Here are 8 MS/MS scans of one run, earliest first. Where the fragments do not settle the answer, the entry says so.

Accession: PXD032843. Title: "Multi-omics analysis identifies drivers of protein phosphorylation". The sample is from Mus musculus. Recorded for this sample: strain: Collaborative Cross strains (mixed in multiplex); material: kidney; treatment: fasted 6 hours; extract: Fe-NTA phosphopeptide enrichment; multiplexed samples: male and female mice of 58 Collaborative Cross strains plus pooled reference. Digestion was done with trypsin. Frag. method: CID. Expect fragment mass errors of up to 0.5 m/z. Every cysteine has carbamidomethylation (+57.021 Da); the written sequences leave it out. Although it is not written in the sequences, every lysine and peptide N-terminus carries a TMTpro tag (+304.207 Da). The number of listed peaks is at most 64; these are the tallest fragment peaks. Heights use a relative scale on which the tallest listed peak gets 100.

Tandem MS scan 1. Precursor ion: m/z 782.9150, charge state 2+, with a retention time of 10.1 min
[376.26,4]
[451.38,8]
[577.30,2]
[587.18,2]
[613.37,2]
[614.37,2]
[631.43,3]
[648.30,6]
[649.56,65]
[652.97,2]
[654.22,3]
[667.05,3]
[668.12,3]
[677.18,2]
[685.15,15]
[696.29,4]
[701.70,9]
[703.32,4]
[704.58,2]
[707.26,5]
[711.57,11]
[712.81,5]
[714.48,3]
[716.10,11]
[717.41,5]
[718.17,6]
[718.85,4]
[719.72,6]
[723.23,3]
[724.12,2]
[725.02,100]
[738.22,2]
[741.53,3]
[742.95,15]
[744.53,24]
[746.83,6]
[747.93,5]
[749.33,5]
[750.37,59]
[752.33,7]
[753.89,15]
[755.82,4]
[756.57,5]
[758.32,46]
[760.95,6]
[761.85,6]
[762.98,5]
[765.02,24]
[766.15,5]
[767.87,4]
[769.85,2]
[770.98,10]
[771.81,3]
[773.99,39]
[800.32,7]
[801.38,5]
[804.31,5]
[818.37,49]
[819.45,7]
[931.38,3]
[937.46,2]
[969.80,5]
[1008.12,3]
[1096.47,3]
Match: ASNAS[Phospho]TPTK (confidence 85%); or ASNAST[Phospho]PTK (confidence 15%)
Molecular formula: C51[13C]14H112N13[15N]4O24P
Calculated monoisotopic mass: 1563.8155 Da
Protein match: Cyclin-dependent kinase 13 (Cdk13, Q69ZA1)
Species: Mus musculus
Fragment annotation (best match): 376.26 = b1, 451.38 = y1, 577.30 = b3, 648.30 = b4, 649.56 = y3, 717.41 = b5-H3PO4, 750.37 = y4, 773.99 = p-H2O²⁺, 818.37 = b6-H3PO4, 1096.47 = b8-H2O

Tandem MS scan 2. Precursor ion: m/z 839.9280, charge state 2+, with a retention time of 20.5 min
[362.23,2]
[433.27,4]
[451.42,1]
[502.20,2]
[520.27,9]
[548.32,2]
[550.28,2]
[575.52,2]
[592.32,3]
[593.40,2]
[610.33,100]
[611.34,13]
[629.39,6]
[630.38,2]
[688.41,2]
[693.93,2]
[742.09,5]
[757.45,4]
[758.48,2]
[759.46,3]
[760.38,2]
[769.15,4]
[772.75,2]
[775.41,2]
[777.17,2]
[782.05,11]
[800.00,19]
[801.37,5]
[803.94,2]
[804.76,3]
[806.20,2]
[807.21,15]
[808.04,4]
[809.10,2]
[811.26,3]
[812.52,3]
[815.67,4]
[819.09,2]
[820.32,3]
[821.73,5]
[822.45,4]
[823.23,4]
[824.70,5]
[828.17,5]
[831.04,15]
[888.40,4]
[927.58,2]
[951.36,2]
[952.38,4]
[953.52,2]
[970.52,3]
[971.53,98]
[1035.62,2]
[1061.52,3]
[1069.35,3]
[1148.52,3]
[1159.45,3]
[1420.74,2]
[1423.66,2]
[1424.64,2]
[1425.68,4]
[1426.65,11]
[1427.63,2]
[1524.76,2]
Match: GASPAAET[Phospho]PPLQR (confidence 99%)
Molecular formula: C63[13C]7H117N18[15N]2O25P
Calculated monoisotopic mass: 1677.8412 Da
Protein match: Epidermal growth factor receptor kinase substrate 8-like protein 1 (Eps8l1, Q8R5F8)
Species: Mus musculus
Fragment annotation: 362.23 = b1, 433.27 = b2, 502.20 = b3-H2O, 520.27 = b3, 592.32 = y5-H2O, 610.33 = y5, 611.34 = y5+i, 688.41 = b5, 759.46 = b6, 822.45 = y7-H3PO4, 831.04 = p-H2O²⁺, 888.40 = b7, 971.53 = b8-H3PO4, 1061.52 = y10-H3PO4, 1069.35 = b8, 1159.45 = y10

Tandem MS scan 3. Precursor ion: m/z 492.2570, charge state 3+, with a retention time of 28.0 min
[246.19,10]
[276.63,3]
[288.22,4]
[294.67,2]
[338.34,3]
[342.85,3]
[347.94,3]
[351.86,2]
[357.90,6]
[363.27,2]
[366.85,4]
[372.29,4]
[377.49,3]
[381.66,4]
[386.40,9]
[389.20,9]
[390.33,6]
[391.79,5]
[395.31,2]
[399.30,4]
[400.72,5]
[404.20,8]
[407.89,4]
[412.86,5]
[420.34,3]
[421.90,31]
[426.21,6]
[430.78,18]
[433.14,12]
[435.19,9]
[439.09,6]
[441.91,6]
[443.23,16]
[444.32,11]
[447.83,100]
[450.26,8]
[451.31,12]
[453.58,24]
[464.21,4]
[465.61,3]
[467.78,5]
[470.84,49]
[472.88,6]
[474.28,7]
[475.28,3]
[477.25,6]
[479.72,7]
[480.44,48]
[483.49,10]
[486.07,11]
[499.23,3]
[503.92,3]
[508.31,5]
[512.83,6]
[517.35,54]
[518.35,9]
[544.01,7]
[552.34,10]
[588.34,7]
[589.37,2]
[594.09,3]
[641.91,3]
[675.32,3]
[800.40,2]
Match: LS[Phospho]GTGSAGATIR (confidence 70%); or LSGT[Phospho]GSAGATIR (confidence 25%)
Protein match: Phosphoglucomutase-1 (Pgm1, Q9D0F9)
Species: Mus musculus
Fragment annotation (best match): 288.22 = y2, 389.20 = y3, 430.78 = b7-H3PO4²⁺, 435.19 = b6-H2O²⁺, 443.23 = y4-NH3, 470.84 = b7-H2O²⁺, 517.35 = y5, 518.35 = y5+i, 588.34 = y6, 589.37 = y6+i, 675.32 = y7, 800.40 = b5

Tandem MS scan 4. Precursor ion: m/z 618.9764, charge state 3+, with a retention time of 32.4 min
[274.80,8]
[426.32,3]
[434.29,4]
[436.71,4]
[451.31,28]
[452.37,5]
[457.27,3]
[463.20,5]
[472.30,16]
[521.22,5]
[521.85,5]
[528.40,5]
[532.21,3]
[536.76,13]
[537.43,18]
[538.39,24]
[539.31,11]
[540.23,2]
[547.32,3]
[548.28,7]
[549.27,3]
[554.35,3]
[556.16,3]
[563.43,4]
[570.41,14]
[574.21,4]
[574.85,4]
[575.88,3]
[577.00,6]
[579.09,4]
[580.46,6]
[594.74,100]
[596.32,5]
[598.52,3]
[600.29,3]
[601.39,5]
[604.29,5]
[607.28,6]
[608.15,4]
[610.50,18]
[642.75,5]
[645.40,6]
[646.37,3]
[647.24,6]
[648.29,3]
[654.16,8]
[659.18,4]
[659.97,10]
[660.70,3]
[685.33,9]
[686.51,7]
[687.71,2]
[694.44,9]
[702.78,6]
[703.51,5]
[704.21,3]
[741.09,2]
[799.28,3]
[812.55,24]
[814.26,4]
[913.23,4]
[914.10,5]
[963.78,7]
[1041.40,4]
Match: ESGS[Phospho]PAQEFSK (confidence 80%); or ES[Phospho]GSPAQEFSK (confidence 15%)
Protein match: Protein PRRC2B (Prrc2b, Q7TPM1)
Species: Mus musculus
Fragment annotation (best match): 451.31 = y1, 452.37 = y1+i, 536.76 = b8-H3PO4²⁺, 538.39 = y2, 539.31 = y2+i, 610.50 = b9-H3PO4²⁺, 647.24 = b4-H3PO4, 648.29 = b4-H3PO4+i, 654.16 = b10-H3PO4²⁺, 685.33 = y3, 1041.40 = b7

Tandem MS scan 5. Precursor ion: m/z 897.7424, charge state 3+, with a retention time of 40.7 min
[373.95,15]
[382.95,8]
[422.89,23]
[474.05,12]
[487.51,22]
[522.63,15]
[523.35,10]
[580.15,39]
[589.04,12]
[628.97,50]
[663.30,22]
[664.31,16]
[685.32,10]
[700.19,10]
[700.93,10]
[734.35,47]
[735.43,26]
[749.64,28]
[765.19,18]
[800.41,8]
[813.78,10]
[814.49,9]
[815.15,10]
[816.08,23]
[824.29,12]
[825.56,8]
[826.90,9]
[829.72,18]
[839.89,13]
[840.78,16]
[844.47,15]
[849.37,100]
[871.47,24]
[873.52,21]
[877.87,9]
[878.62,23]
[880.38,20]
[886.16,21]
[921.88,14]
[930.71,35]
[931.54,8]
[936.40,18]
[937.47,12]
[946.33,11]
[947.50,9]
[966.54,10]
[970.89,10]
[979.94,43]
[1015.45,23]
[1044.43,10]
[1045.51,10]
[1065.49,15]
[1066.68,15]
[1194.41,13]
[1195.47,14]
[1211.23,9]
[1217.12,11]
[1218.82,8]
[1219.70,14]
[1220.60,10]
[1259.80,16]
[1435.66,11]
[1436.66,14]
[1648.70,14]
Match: RS[Phospho]TDEAPDLQEESDAPLYDR (confidence 70%); or RST[Phospho]DEAPDLQEESDAPLYDR (confidence 30%)
Protein match: Chloride intracellular channel protein (Clic5, A0A668KLB7)
Species: Mus musculus
Fragment annotation (best match): 373.95 = b4-H3PO4²⁺, 422.89 = b4²⁺, 522.63 = b6²⁺ or b7-H3PO4²⁺, 580.15 = b8-H3PO4²⁺, 628.97 = b8²⁺, 663.30 = y5, 685.32 = b9²⁺, 734.35 = y6, 735.43 = y6+i, 749.64 = b10²⁺, 813.78 = b11²⁺, 824.29 = y14²⁺, 844.47 = b4, 849.37 = y7, 878.62 = b12²⁺, 921.88 = b13²⁺, 930.71 = b14-H3PO4²⁺, 936.40 = y8, 937.47 = y8+i, 1044.43 = b6, 1065.49 = y9, 1194.41 = y10, 1435.66 = y12

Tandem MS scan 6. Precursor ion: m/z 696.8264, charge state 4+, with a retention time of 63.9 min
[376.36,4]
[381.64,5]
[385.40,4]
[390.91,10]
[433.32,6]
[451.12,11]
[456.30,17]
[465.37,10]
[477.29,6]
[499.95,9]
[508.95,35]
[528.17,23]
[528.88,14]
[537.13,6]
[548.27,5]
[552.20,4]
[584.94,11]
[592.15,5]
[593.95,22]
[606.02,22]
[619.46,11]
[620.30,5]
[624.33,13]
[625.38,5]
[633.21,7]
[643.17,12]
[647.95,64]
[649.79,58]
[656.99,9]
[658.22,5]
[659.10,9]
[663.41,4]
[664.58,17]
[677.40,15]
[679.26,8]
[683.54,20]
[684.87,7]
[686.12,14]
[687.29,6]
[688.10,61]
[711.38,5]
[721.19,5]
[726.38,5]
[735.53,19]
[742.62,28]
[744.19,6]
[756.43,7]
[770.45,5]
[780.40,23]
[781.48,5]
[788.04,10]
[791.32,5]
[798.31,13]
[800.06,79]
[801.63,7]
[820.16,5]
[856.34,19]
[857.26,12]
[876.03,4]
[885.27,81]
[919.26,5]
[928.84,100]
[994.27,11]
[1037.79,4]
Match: ATFSSMSGLDSVSDSGEGRGS[Phospho]PLR (confidence 85%); or ATFSSMSGLDSVSDS[Phospho]GEGRGSPLR (confidence 10%)
Molecular formula: C105[13C]7H184N31[15N]2O45PS
Calculated monoisotopic mass: 2783.2758 Da
Protein match: LIM domain only 7 (Lmo7, A0AAQ4VMW3)
Species: Mus musculus
Fragment annotation (best match): 376.36 = b1, 385.40 = y3, 477.29 = b2, 508.95 = b7²⁺, 548.27 = y10²⁺, 552.20 = y4, 606.02 = y11²⁺, 619.46 = y18³⁺, 624.33 = b3, 625.38 = b3+i, 711.38 = b4, 735.53 = b12-H2O²⁺, 742.62 = y14²⁺, 780.40 = b5-H2O, 781.48 = b5-H2O+i, 788.04 = b13²⁺, 798.31 = b5, 800.06 = y15²⁺, 856.34 = y16²⁺, 885.27 = y17²⁺, 928.84 = y18²⁺, 994.27 = y19²⁺

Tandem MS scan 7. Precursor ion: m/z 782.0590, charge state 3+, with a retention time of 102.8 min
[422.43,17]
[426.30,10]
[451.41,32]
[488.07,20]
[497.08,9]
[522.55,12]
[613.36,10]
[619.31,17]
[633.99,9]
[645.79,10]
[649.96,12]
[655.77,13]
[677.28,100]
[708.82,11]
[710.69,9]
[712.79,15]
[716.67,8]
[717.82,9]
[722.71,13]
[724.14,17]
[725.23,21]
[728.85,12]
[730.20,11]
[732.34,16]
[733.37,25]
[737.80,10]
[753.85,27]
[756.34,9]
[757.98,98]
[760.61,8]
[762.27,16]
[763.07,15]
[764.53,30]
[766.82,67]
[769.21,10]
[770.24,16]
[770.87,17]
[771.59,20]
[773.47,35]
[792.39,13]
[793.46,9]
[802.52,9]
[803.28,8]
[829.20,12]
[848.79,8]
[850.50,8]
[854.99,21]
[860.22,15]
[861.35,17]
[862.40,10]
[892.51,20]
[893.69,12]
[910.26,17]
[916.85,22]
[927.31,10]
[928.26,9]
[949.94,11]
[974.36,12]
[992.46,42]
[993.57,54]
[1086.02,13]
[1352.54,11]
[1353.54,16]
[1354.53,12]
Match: WLSTSIPEAQWQS[Phospho]SLAR (confidence 75%); or WLSTSIPEAQWQSS[Phospho]LAR (confidence 15%)
Protein match: Fatty acid synthase (Fasn, P19096)
Species: Mus musculus
Fragment annotation (best match): 613.36 = y5, 677.28 = y11²⁺, 733.37 = y12²⁺, 792.39 = b4, 793.46 = b4+i, 802.52 = b11²⁺, 927.31 = y7, 949.94 = b13²⁺, 992.46 = b6, 993.57 = b14²⁺, 1352.54 = y11

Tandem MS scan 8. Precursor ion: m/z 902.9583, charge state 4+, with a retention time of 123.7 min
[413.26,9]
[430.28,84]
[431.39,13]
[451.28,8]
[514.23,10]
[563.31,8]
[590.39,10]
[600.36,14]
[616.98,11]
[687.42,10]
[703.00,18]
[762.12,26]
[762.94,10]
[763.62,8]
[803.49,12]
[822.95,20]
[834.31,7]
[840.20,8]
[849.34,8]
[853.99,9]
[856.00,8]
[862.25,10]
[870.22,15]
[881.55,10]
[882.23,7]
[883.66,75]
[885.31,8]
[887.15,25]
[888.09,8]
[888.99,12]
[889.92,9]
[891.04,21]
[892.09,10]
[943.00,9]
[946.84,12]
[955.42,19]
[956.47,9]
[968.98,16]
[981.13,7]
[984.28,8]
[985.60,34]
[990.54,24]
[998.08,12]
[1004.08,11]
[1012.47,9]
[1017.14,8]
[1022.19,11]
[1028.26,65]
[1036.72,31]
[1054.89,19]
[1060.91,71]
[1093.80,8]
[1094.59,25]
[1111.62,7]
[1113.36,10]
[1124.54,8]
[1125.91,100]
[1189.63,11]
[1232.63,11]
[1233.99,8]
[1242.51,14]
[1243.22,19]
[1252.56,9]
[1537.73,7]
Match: VSTS[Phospho]PVGLPSIDPSGNSPSAAAPLTSFSGIPGTR (confidence 65%); or VS[Phospho]TSPVGLPSIDPSGNSPSAAAPLTSFSGIPGTR (confidence 15%); or VST[Phospho]SPVGLPSIDPSGNSPSAAAPLTSFSGIPGTR (confidence 10%)
Fragment annotation (best match): 413.26 = y4-NH3, 430.28 = y4, 431.39 = y4+i, 600.36 = y6, 616.98 = y12²⁺, 687.42 = y7, 834.31 = y8, 955.42 = b6, 956.47 = b6+i, 1012.47 = b7, 1036.72 = y22²⁺, 1124.54 = b9-H3PO4, 1125.91 = b8, 1232.63 = y12, 1242.51 = y26²⁺, 1537.73 = b12